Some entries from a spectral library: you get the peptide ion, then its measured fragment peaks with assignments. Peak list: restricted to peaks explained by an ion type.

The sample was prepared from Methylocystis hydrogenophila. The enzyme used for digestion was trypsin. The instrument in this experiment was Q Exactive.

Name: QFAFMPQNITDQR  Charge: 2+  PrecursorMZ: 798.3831
[120.081,36] immonium F | [175.119,5] y1
[219.113,4] int(FA) | [226.119,4] int(PQ)
[248.139,17] a2 | [258.124,6] b2-H2O
[259.107,4] b2-NH3 | [276.134,16] b2
[303.177,38] y2 | [329.160,7] b3-H2O
[330.144,11] b3-NH3 | [347.171,27] b3
[366.182,4] int(FAF) | [476.229,10] b4-H2O
[477.213,12] b4-NH3 | [486.249,12] y8 2+
[494.241,8] b4 | [519.251,6] y4
[607.270,4] b5-H2O | [669.325,5] int(PQNITD)
[746.379,8] y6 | [789.380,17] precursor-H2O 2+
[954.462,4] y8-NH3 | [971.490,100] y8
[1102.531,24] y9 | [1249.600,18] y10
[1275.583,4] b11-H2O | [1320.637,19] y11
Probability correct: 99%

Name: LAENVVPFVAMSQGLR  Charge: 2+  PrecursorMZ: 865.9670
[120.081,3] immonium F | [157.134,3] a2
[185.129,6] b2 | [214.119,4] int(NV)
[244.093,6] int(EN) | [313.188,5] int(NVV)
[314.170,3] b3 | [315.130,6] int(AEN)
[325.151,2] int(ENV-H2O) | [343.161,5] int(ENV)
[344.200,3] int(VPF) | [386.203,4] int(SQGL)
[414.197,9] int(AENV) | [428.214,6] b4
[499.288,8] a5 | [510.255,7] b5-NH3
[527.282,16] b5 | [609.327,4] b6-NH3
[626.350,6] b6 | [691.355,2] y6
[762.394,6] y7 | [861.463,3] y8
[1008.536,2] y9 | [1088.559,2] y10-NH3
[1105.582,100] y10 | [1204.651,25] y11
[1303.719,3] y12
Probability correct: 99%

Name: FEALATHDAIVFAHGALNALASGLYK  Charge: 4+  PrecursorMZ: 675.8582
[249.124,100] a2 | [277.118,65] b2
[310.177,27] y2 | [348.155,21] b3
[480.280,12] y4 | [567.315,32] y5
[638.351,66] y6 | [657.863,28] y13 2+
[688.354,18] b20 3+ | [751.432,21] y7
[785.092,12] y23 3+ | [808.773,17] y24 3+
[822.467,14] y8 | [826.412,13] b16 2+
[882.958,12] b17 2+ | [936.516,14] y9
[939.979,28] b18 2+ | [966.020,16] y19 2+
[975.500,33] b19 2+ | [1049.597,12] y10
[1120.602,14] y22 2+ | [1177.662,35] y12
Probability correct: 99%